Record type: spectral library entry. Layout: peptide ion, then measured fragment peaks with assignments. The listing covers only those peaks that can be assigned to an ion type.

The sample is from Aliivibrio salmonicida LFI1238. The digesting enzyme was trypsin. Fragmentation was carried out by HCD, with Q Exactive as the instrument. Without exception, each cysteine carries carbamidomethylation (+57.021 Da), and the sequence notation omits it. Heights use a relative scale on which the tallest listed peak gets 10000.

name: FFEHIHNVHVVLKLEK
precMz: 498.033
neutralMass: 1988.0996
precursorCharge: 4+
mz: [267.1489,729.4860,389.2390,147.1127,630.4182,828.5535,615.0184,522.6473,414.1760,658.3975,258.1447,581.2825,483.3100,614.6841,276.1553,714.9374,1024.4979,517.3371,351.1775]
intensity: [10000,5723,4898,4545,4537,4079,3855,3802,3686,3543,3459,3243,3179,2432,2421,2149,2059,1957,1888]
ann: ["a2","y6","y3","y1","y5","y7","y15+++ iso1","y13+++","internal FEH","y11++","y2-H2O","b9++","y8++","y15+++","y2","y12++","b8","y4","internal HNV"]
Conf.: firm

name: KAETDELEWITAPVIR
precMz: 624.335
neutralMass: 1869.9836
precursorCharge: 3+
mz: [656.4081,159.0915,484.3239,916.4244,555.3611,769.4915,175.1188,1102.5040,197.1283,242.6655,787.3801,467.2973,674.2986,955.5730,187.1439,173.0920,215.1389,169.1334,271.1760,243.1338,898.4117,545.2564,155.0813,288.2026,201.0870,387.2704,200.1385,310.2122,329.1817,183.0762,217.0821,268.1653,183.1127]
intensity: [10000,7217,4402,3484,2581,2319,2087,1553,1411,1235,1102,1085,908,881,858,797,789,737,687,667,607,533,503,468,392,373,351,348,342,333,332,326,321]
ann: ["y6","imm W","y4","b8","y5","y7","y1","b9","internal PV","y4++","b7","y4-NH3","b6","y8","internal IT-CO","internal TA","internal IT","internal PV-CO","y2-NH3","internal EL","b8-H2O","b5","internal TA-H2O","y2","internal AE","y3","b2","internal PVI","b3","internal AE-H2O","internal TD","internal APV","b2-NH3"]
Conf.: firm

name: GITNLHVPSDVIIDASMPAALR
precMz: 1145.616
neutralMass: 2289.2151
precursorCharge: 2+
mz: [1555.8145,735.4139,636.3461,816.4388,707.4193,608.3514,1654.8839,1256.7043,209.1396,237.1344,527.3300,499.2874,175.1189,718.3888,1791.9434,216.0979,386.2029,466.2408,482.2603,619.3177,931.4645,471.2925,618.3364,717.4036,251.1500,1157.6359,350.2184,1044.5514,1537.8058,365.1933,171.1127,1458.7646,368.1926,329.1814,240.1340,399.1874,369.1765,300.1188,272.1599,510.3028,745.4018,464.2584,228.1340,254.1495,658.3698,1371.7399,215.1390,481.2764,169.0970]
intensity: [10000,4431,3782,2808,1884,1829,1416,1005,834,783,742,684,658,652,619,486,482,477,457,447,414,408,384,373,370,370,359,351,344,329,314,302,291,291,263,256,254,248,244,236,220,214,209,208,195,179,170,169,163]
ann: ["y15","b7","b6","y8","a7","a6","y16","y12","internal HV-CO","internal HV","y5","b5","y1","b7-NH3","y17","internal TN","b4","internal TNLH","b5-NH3","b6-NH3","y9","a5","b6-H2O","b7-H2O","internal LH","y11","internal LHV","y10","y15-H2O","internal NLH","b2","y14","b4-H2O","internal ITN","internal PAA","internal VPSD","b4-NH3","internal PSD","b3","y5-NH3","y7","internal NLHV","internal NL","b3-H2O","y6","y13","internal IT","b5-H2O","internal PA"]
Conf.: firm

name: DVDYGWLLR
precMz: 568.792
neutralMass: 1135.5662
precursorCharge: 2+
mz: [187.1076,86.0969,215.1025,644.3871,175.1189,136.0756,922.4772,330.1292,807.4497,251.1023,159.0915,88.0397,401.2865,288.2027,587.3656,244.1079,199.1804,271.1762,158.0923,279.0975,384.2599,336.1186,357.1926,404.2254,227.1750,407.1714]
intensity: [10000,3171,2388,1708,1394,1182,1158,968,907,809,650,524,461,409,386,336,207,206,179,177,165,160,158,143,132,123]
ann: ["a2","imm L/I","b2","y5","y1","imm Y","y7","b3","y6","internal DY-CO","imm W","a1","y3","y2","y4","internal GW","internal LL-CO","y2-NH3","y1-NH3","internal DY","y3-NH3","internal DYG","internal GWL","y6++","internal LL","internal YGW"]
Conf.: firm

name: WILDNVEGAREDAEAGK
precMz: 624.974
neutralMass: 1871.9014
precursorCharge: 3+
mz: [272.1754,787.3749,159.0916,129.1023,204.1342,275.1711,147.1127,730.8334,673.3199,343.1610,300.1704,186.1235,130.0863,1132.5228,475.2513,843.9185,1003.4802,502.2438,616.2996,458.1897]
intensity: [10000,5249,4326,4243,3550,2922,2524,2040,1820,1801,1791,1731,1614,1312,1017,1005,967,750,743,582]
ann: ["a2","y15++","imm W","y1-H2O","y2","y3","y1","y14++","y13++","internal LDN","b2","y2-H2O","y1-NH3","y11","y5","y16++","y10","y10++","y12++","internal DNVE"]
Conf.: firm